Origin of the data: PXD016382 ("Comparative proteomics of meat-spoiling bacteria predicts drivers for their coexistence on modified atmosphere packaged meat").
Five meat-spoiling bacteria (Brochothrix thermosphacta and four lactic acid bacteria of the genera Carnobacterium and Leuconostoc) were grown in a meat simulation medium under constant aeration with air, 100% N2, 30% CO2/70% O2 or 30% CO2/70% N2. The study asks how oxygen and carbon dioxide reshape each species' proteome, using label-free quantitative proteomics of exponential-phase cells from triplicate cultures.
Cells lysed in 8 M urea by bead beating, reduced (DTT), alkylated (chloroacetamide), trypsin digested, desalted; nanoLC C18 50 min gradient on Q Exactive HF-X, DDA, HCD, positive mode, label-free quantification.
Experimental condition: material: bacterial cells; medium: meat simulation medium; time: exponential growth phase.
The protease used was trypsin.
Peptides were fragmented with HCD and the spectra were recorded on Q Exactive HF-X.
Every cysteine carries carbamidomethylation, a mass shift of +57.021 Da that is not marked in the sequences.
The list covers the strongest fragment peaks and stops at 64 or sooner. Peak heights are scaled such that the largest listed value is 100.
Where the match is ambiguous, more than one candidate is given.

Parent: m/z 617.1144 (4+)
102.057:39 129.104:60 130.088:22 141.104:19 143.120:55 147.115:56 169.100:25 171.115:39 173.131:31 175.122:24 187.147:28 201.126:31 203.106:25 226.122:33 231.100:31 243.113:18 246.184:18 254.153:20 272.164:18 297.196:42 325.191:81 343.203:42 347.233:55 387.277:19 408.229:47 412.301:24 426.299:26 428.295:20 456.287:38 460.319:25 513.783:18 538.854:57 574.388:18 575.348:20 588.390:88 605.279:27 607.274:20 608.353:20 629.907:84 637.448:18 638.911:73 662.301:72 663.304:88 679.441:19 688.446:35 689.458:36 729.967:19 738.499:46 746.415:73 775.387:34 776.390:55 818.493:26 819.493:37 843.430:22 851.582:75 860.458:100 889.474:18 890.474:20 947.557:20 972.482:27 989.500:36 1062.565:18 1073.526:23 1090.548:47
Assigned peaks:
102.057: imm(E)
129.104: y1-H2O
130.088: y1-NH3
141.104: b3-H2O(2+)
143.120: a2
147.115: y1
169.100: int. PA
171.115: b2
173.131: int. VT-CO
201.126: int. VT
203.106: int. TE-CO
226.122: int. PAG
231.100: int. TE
246.184: y2
325.191: int. PAGV
347.233: y3
426.299: b8(2+)
460.319: y4
538.854: b11(2+)
575.348: y5
588.390: b12(2+)
629.907: b13-H2O(2+)
637.448: b6
638.911: b13(2+)
679.441: b14-H2O(2+)
688.446: b14(2+)
729.967: b15-H2O(2+)
738.499: b7
746.415: y7
843.430: y8-NH3
851.582: b8
860.458: y8
972.482: y9-NH3
989.500: y9
1073.526: y10-NH3
1090.548: y10
Best match: IGKKPITIPAGVTVTENGNDITVK
Conf.: 99%
Lower-ranked matches: none found
Elemental formula: C109H189N29O35 | Precursor error: +15.6 ppm | Explained intensity: 64% | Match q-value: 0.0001 | Protein: Large ribosomal subunit protein uL6 (rplF, A0A2R7ZUG4) | Protein's organism: Carnobacterium divergens | Neutral mass: 2464.428 Da